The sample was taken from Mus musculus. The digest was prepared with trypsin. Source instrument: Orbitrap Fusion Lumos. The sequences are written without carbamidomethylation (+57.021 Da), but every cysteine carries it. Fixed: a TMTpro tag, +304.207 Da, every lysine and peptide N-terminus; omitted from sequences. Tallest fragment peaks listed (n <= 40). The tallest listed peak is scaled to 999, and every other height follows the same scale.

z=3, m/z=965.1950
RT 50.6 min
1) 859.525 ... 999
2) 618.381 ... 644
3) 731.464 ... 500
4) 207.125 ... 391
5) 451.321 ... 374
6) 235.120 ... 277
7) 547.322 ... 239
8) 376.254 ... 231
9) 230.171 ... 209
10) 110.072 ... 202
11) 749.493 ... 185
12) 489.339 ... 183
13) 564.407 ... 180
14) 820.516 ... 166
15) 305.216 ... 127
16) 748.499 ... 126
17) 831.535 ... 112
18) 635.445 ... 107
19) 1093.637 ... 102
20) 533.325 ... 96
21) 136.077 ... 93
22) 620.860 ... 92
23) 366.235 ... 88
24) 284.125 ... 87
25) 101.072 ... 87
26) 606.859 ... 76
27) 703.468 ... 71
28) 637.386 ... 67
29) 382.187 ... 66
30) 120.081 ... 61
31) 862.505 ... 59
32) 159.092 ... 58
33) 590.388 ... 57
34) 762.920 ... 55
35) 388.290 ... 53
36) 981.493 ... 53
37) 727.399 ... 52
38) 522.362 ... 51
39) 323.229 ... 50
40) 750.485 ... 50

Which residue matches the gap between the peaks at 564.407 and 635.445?
The match is alanine (A): gap 71.038, residue mass 71.037.

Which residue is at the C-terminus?
Lysine, i.e. K.

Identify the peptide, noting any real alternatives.
AIELQPHFPDAYCNLANALK, very strong, 99%

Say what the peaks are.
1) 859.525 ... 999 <b5>
2) 618.381 ... 644 <b3>
3) 731.464 ... 500 <b4>
4) 207.125 ... 391 <PH-CO internal>
5) 451.321 ... 374 <y1>
6) 235.120 ... 277 <PH internal>
7) 547.322 ... 239 <b7(2+)>
8) 376.254 ... 231 <b1>
9) 230.171 ... 209 <n/a>
10) 110.072 ... 202 <imm. H>
11) 749.493 ... 185 <y4>
12) 489.339 ... 183 <b2>
13) 564.407 ... 180 <y2>
14) 820.516 ... 166 <n/a>
15) 305.216 ... 127 <intact tag>
16) 748.499 ... 126 <n/a>
17) 831.535 ... 112 <a5>
18) 635.445 ... 107 <y3>
19) 1093.637 ... 102 <b7>
20) 533.325 ... 96 <n/a>
21) 136.077 ... 93 <imm. Y>
22) 620.860 ... 92 <b8(2+)>
23) 366.235 ... 88 <n/a>
24) 284.125 ... 87 <PDA internal>
25) 101.072 ... 87 <imm. Q>
26) 606.859 ... 76 <n/a>
27) 703.468 ... 71 <a4>
28) 637.386 ... 67 <n/a>
29) 382.187 ... 66 <PHF internal>
30) 120.081 ... 61 <imm. F>
31) 862.505 ... 59 <n/a>
32) 159.092 ... 58 <n/a>
33) 590.388 ... 57 <a3>
34) 762.920 ... 55 <n/a>
35) 388.290 ... 53 <n/a>
36) 981.493 ... 53 <n/a>
37) 727.399 ... 52 <n/a>
38) 522.362 ... 51 <n/a>
39) 323.229 ... 50 <n/a>
40) 750.485 ... 50 <n/a>

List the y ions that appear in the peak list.
y1, y2, y3 and y4.

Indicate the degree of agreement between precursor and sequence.
From the calculated m/z, 965.1891, an error of +6.2 ppm follows.

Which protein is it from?
UDP-N-acetylglucosamine--peptide N-acetylglucosaminyltransferase 110 kDa subunit (Ogt, Q8CGY8), residues 285 to 304.

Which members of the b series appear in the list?
b1, b2, b3, b4, b5, b7 and b8.